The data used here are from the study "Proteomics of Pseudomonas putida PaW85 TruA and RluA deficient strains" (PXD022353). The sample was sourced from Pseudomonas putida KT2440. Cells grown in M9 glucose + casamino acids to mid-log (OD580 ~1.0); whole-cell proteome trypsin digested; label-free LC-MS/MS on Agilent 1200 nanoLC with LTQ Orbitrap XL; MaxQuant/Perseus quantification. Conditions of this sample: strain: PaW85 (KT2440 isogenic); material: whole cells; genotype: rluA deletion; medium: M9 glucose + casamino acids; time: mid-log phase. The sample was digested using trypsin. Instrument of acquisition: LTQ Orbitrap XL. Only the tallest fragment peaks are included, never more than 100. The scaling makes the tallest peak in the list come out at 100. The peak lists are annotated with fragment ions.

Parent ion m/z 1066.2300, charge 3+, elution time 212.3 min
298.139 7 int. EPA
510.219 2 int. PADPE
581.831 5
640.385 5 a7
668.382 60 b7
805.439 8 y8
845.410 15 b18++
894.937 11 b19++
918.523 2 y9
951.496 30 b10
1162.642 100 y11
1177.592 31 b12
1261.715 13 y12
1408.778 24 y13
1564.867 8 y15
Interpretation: RGGQVGIPADPEPAESAGVFVPFLGTQALTSK (90%)
Molecular formula: C143H226N38O45 | Theoretical neutral mass: 3195.6564 Da | Share of listed intensity explained: 98% | Backbone bonds with an ion: 10 of 31 | Observed mass: 3195.668 Da